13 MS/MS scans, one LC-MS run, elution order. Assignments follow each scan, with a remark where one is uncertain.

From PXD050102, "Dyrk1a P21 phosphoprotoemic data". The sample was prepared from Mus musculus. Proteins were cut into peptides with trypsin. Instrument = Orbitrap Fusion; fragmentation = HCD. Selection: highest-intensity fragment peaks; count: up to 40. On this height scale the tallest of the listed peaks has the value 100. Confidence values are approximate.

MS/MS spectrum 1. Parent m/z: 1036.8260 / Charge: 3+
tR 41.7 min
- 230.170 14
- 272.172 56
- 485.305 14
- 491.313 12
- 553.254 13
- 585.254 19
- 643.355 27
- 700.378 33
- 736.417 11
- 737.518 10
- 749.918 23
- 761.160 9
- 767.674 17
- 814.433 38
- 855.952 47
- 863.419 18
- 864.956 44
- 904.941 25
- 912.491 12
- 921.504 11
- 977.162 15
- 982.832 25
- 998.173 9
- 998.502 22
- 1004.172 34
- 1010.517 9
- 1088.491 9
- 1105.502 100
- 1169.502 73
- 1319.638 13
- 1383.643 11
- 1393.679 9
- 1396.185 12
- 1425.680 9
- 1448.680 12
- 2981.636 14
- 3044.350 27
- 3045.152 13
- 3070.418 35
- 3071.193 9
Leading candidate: [TMTpro]-K[TMTpro]YS[Phospho]NSDNVETIPNSGHM[Oxidation]EEPR
How sure: 0.85
Close rivals: another sequence or form (0.15)
PTMs: a TMTpro tag on the N-terminus, a TMTpro tag on K1, phosphorylation on S3 and oxidation on M17 | Observed mass: 3107.456 Da
Assignments: [(272.172, "y2+"), (1169.502, "y10+"), (585.254, "y10++"), (1383.643, "y12+"), (737.518, "b1+"), (863.419, "b9++"), (1105.502, "y10-CH4SO+"), (553.254, "y10-CH4SO++"), (1319.638, "y12-CH4SO+"), (1448.680, "y13-CH4SO+"), (485.305, "b3-H3PO4++"), (643.355, "b6-H3PO4++"), (700.378, "b7-H3PO4++"), (749.918, "b8-H3PO4++"), (814.433, "b9-H3PO4++"), (864.956, "b10-H3PO4++"), (904.941, "b10-H2O++"), (921.504, "b11-H3PO4++"), (1004.172, "precursor-H3PO4+++")]

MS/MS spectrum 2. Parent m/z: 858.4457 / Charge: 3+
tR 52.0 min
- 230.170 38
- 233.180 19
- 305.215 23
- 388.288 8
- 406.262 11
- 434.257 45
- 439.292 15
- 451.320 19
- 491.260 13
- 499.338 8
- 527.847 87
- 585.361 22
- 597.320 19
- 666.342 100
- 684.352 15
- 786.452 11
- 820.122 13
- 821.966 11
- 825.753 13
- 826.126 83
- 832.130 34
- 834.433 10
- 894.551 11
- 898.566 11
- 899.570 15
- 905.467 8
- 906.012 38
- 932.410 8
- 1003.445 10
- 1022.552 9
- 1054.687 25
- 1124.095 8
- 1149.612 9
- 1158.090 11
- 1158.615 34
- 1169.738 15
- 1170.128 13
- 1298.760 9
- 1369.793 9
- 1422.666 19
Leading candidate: [TMTpro]-EYS[Phospho]PAATTAENGGGK[TMTpro]K[TMTpro]
How sure: 0.90
Close rivals: none in contention
PTMs: a TMTpro tag on the N-terminus, phosphorylation on S3, a TMTpro tag on K15 and a TMTpro tag on K16 | Observed mass: 2572.315 Da
Assignments: [(451.320, "y1+"), (499.338, "y4++"), (1054.687, "y5+"), (527.847, "y5++"), (434.257, "b1+"), (597.320, "b2+"), (932.410, "b5+"), (1003.445, "b6+"), (666.342, "b3-H3PO4+"), (834.433, "b5-H3PO4+"), (905.467, "b6-H3PO4+"), (406.262, "a1+"), (305.215, "cleaved tag")]

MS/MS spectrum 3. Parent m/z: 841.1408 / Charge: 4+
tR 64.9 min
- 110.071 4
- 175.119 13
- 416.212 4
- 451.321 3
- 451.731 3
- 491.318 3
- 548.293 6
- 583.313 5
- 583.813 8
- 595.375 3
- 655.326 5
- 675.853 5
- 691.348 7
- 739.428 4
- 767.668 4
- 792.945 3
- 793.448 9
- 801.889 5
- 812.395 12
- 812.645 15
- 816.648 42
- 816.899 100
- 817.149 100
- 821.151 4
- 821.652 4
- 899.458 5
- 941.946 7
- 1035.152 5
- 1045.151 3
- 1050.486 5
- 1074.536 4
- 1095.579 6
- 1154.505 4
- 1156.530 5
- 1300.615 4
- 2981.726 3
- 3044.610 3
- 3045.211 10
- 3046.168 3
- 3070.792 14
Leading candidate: [TMTpro]-LESYRPDTDLS[Phospho]REDTGC[Carbamidomethyl]NLQHISDR
How sure: 0.45
Close rivals: [TMTpro]-LESYRPDTDLSREDTGC[Carbamidomethyl]NLQHIS[Phospho]DR (0.10); another sequence or form (0.45)
Positional isomers that this scan does not fully resolve.
Observed mass: 3360.534 Da
Assignments (first sequence): [(175.119, "y1+"), (1300.615, "y11+"), (583.313, "b7++"), (691.348, "b9++"), (941.946, "y16-H3PO4++"), (816.648, "precursor-H3PO4++++"), (110.071, "immonium H"), (816.899, "precursor-H3PO4++++ iso1"), (817.149, "precursor-H3PO4++++ iso2")]

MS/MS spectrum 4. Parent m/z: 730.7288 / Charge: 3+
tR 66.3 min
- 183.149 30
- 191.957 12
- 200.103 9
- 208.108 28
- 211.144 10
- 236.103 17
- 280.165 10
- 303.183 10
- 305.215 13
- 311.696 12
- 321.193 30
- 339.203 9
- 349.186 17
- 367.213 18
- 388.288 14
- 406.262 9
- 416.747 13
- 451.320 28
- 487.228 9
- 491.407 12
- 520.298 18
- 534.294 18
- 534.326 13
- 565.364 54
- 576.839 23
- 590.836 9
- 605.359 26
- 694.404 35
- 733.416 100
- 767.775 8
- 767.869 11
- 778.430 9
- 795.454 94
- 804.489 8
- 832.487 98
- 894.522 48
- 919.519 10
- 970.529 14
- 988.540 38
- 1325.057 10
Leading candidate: [TMTpro]-TQAQVSS[Phospho]PIVTENK[TMTpro]
How sure: 0.98
Close rivals: none in contention
PTMs: a TMTpro tag on the N-terminus, phosphorylation on S7 and a TMTpro tag on K14 | Observed mass: 2189.165 Da
Assignments: [(451.320, "y1+"), (565.364, "y2+"), (694.404, "y3+"), (795.454, "y4+"), (894.522, "y5+"), (406.262, "b1+"), (534.326, "b2+"), (605.359, "b3+"), (733.416, "b4+"), (832.487, "b5+"), (919.519, "b6+"), (778.430, "y4-NH3+"), (988.540, "b7-H3PO4+"), (804.489, "a5+"), (183.149, "PI-CO internal"), (200.103, "QA internal"), (211.144, "PI internal"), (305.215, "cleaved tag")]

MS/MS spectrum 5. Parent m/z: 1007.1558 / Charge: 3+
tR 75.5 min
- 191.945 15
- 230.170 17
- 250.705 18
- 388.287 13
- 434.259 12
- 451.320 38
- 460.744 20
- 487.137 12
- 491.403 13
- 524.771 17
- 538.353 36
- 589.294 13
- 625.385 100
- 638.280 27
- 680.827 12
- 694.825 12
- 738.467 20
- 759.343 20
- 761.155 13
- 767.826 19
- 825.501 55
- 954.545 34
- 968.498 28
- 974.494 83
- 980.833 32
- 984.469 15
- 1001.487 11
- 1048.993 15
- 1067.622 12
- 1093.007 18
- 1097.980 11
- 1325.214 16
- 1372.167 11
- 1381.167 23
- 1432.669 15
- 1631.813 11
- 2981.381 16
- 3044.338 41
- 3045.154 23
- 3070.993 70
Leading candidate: [TMTpro]-ESSRSS[Phospho]QEIETSSC[Carbamidomethyl]LESLSSK[TMTpro]
How sure: 0.35
Close rivals: [TMTpro]-ESSRS[Phospho]SQEIETSSC[Carbamidomethyl]LESLSSK[TMTpro] (0.25); [TMTpro]-ESS[Phospho]RSSQEIETSSC[Carbamidomethyl]LESLSSK[TMTpro] (0.20); [TMTpro]-ES[Phospho]SRSSQEIETSSC[Carbamidomethyl]LESLSSK[TMTpro] (0.20)
Positional isomers that this scan does not fully resolve.
Observed mass: 3018.446 Da
Assignments (first sequence): [(451.320, "y1+"), (538.353, "y2+"), (625.385, "y3+"), (738.467, "y4+"), (825.501, "y5+"), (954.545, "y6+"), (1067.622, "y7+"), (1631.813, "y12+"), (434.259, "b1+"), (638.280, "b8++"), (694.825, "b9++"), (759.343, "b10++"), (1097.980, "b16++"), (460.744, "b6-H3PO4++"), (524.771, "b7-H3PO4++"), (589.294, "b8-H3PO4++"), (984.469, "b15-H3PO4++"), (1048.993, "b16-H3PO4++"), (974.494, "precursor-H3PO4+++")]

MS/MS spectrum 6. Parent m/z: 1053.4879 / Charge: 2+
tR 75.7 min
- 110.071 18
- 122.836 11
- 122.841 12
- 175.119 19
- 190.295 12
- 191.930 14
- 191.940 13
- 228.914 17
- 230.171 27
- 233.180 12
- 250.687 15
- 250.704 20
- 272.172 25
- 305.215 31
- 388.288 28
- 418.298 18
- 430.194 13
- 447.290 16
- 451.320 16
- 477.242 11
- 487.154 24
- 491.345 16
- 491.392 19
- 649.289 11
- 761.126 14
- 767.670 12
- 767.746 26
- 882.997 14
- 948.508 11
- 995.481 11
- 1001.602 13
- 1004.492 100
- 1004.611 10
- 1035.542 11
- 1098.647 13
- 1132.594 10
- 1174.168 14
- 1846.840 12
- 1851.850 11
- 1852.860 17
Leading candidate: [TMTpro]-IC[Carbamidomethyl]LEAGSPTGS[Phospho]GDQSSR
How sure: 0.65
Close rivals: [TMTpro]-IC[Carbamidomethyl]LEAGSPT[Phospho]GSGDQSSR (0.20)
Positional isomers that this scan does not fully resolve.
Observed mass: 2104.961 Da
Assignments (first sequence): [(175.119, "y1+"), (477.242, "y4+"), (649.289, "y6+"), (418.298, "b1+"), (948.508, "b6+"), (1035.542, "b7+"), (1132.594, "b8+"), (1004.492, "precursor-H3PO4++"), (305.215, "cleaved tag")]

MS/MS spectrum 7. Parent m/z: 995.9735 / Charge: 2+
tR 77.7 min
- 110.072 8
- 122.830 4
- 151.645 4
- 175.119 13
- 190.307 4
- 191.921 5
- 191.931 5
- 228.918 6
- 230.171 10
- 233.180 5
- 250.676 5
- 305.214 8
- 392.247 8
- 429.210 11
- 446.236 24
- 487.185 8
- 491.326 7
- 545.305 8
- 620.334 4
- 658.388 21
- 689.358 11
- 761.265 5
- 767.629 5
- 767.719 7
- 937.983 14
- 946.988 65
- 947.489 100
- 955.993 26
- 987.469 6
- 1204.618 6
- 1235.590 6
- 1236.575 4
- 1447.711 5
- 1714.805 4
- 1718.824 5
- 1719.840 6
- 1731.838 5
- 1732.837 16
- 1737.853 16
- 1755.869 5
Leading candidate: [TMTpro]-SGGNS[Phospho]SSSLGDIVPSSR
How sure: 0.85
Close rivals: another sequence or form (0.15)
PTMs: a TMTpro tag on the N-terminus and phosphorylation on S5 | Observed mass: 1989.932 Da
Assignments: [(175.119, "y1+"), (446.236, "y4+"), (545.305, "y5+"), (658.388, "y6+"), (1204.618, "y12+"), (392.247, "b1+"), (620.334, "b4+"), (429.210, "y4-NH3+"), (689.358, "b5-H3PO4+"), (1235.590, "b11-H3PO4+"), (946.988, "precursor-H3PO4++"), (987.469, "precursor-NH3++"), (305.214, "cleaved tag"), (947.489, "precursor-H3PO4++ iso1")]

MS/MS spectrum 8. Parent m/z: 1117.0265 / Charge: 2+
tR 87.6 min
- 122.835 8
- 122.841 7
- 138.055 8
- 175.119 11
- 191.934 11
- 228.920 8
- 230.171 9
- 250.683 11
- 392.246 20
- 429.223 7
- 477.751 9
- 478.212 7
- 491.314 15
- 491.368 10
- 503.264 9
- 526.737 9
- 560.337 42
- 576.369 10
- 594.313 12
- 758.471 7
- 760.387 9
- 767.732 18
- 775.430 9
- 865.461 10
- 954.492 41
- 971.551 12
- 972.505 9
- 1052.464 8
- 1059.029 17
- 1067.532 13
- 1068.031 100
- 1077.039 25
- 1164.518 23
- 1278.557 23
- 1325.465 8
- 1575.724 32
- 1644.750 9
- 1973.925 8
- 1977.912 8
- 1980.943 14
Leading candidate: [TMTpro]-SVS[Phospho]PTVNPMSTAMQNER
How sure: 0.90
Close rivals: none in contention
PTMs: a TMTpro tag on the N-terminus and phosphorylation on S3 | Observed mass: 2232.038 Da
Assignments: [(175.119, "y1+"), (1164.518, "y10+"), (1278.557, "y11+"), (1575.724, "y14+"), (392.246, "b1+"), (491.314, "b2+"), (1644.750, "y15-H3PO4+"), (560.337, "b3-H3PO4+"), (971.551, "b7-H3PO4+"), (1068.031, "precursor-H3PO4++")]

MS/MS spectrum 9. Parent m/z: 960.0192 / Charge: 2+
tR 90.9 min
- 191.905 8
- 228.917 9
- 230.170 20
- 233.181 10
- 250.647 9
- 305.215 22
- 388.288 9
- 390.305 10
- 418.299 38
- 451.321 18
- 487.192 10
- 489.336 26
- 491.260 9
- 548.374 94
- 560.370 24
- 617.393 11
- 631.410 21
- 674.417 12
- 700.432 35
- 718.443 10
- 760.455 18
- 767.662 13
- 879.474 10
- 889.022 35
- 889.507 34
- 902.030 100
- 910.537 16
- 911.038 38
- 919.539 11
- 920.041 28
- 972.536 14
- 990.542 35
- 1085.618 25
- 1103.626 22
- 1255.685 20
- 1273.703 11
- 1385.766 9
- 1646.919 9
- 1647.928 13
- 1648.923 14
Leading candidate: [TMTpro]-LAAAEETITS[Phospho]PK[TMTpro]
How sure: 0.98
Close rivals: none in contention
PTMs: a TMTpro tag on the N-terminus, phosphorylation on S10 and a TMTpro tag on K12 | Observed mass: 1918.024 Da
Assignments: [(451.321, "y1+"), (548.374, "y2+"), (418.299, "b1+"), (489.336, "b2+"), (560.370, "b3+"), (631.410, "b4+"), (760.455, "b5+"), (990.542, "b7+"), (1103.626, "b8+"), (617.393, "y3-H3PO4+"), (718.443, "y4-H3PO4+"), (972.536, "b7-H2O+"), (1085.618, "b8-H2O+"), (1273.703, "b10-H3PO4+"), (390.305, "a1+"), (911.038, "precursor-H3PO4++"), (305.215, "cleaved tag")]

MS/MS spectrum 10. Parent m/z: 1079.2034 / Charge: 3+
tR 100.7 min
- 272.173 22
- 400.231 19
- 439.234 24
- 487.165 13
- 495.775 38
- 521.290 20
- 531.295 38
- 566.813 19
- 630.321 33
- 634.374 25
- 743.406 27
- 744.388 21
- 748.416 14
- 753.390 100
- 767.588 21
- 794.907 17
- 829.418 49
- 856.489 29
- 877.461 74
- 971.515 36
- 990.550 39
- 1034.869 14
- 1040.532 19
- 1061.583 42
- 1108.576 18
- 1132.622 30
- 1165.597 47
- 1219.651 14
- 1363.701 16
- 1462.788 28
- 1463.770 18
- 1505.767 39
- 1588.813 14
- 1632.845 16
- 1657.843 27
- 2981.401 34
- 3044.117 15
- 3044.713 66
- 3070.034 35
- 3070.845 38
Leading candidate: [TMTpro]-SEIGGELAASSGVST[Phospho]PGSVGHDIITEQPR
How sure: 0.98
Close rivals: none in contention
PTMs: a TMTpro tag on the N-terminus and phosphorylation on T15 | Observed mass: 3234.588 Da
Assignments: [(272.173, "y2+"), (400.231, "y3+"), (630.321, "y5+"), (743.406, "y6+"), (856.489, "y7+"), (971.515, "y8+"), (1108.576, "y9+"), (1165.597, "y10+"), (1505.767, "y14+"), (753.390, "y14++"), (521.290, "b2+"), (634.374, "b3+"), (748.416, "b5+"), (877.461, "b6+"), (990.550, "b7+"), (1061.583, "b8+"), (1132.622, "b9+"), (1219.651, "b10+"), (1363.701, "b12+"), (744.388, "y14-H2O++"), (1588.813, "y15-H3PO4+"), (794.907, "y15-H3PO4++"), (1632.845, "b15-H3PO4+")]

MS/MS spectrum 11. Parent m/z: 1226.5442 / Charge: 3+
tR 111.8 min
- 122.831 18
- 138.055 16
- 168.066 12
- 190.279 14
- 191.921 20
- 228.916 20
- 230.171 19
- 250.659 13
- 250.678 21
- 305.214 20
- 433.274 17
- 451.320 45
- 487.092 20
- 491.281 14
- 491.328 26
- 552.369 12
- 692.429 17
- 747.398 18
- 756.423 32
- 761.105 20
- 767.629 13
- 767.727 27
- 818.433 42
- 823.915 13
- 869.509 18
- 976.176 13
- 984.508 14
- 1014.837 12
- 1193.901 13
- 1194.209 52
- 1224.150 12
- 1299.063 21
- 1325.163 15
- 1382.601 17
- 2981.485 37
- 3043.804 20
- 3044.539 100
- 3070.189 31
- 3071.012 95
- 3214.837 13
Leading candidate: [TMTpro]-QGAEGAPS[Phospho]PNYDDDDDERADDSLFMMK[TMTpro]
How sure: 0.55
Close rivals: another sequence or form (0.45)
Observed mass: 3676.611 Da
Assignments: [(451.320, "y1+"), (823.915, "y11++"), (433.274, "b1+"), (747.398, "b5+"), (818.433, "b6+"), (984.508, "b8-H3PO4+"), (305.214, "cleaved tag")]

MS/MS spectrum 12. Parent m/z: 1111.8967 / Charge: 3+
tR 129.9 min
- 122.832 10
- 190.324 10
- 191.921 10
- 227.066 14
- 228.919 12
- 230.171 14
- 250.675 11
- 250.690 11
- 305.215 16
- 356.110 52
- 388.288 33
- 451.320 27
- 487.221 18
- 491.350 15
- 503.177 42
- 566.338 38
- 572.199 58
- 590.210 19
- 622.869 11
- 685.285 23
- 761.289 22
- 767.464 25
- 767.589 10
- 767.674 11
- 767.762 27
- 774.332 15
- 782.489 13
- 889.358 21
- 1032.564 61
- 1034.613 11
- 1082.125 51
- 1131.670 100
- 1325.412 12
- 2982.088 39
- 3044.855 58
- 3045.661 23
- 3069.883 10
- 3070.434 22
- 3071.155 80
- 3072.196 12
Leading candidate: [Acetyl]-S[Phospho]DEFSLADALPEQSSAK[TMTpro]PPAVTNTK[TMTpro]
How sure: 0.99
Close rivals: none in contention
PTMs: acetylation on the N-terminus, phosphorylation on S1, a TMTpro tag on K17 and a TMTpro tag on K25 | Observed mass: 3332.668 Da
Assignments: [(451.320, "y1+"), (767.464, "y4+"), (1034.613, "y7+"), (1131.670, "y8+"), (566.338, "y8++"), (782.489, "y9++"), (1082.125, "y15++"), (227.066, "b2-H3PO4+"), (356.110, "b3-H3PO4+"), (503.177, "b4-H3PO4+"), (590.210, "b5-H3PO4+"), (774.332, "b7-H3PO4+"), (889.358, "b8-H3PO4+"), (305.215, "cleaved tag")]

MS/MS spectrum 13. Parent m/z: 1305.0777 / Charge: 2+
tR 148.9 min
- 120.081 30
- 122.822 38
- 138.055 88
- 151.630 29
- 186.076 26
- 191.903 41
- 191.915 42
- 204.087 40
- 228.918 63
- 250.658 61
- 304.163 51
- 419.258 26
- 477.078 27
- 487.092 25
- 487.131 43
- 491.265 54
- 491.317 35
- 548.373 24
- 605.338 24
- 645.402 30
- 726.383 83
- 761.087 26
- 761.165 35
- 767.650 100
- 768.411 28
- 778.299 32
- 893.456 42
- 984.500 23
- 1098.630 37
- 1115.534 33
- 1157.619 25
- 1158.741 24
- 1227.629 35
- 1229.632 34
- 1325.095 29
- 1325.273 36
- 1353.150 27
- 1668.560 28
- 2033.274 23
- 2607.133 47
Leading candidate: [TMTpro]-NWYQSMIPQS[Phospho]PS[Phospho]PPLDER
How sure: 0.85
Close rivals: another sequence or form (0.15)
PTMs: a TMTpro tag on the N-terminus, phosphorylation on S10 and phosphorylation on S12 | Observed mass: 2608.141 Da
Assignments: [(304.163, "y2+"), (726.383, "y6+"), (419.258, "b1+"), (605.338, "b2+"), (768.411, "b3+"), (1227.629, "b7+")]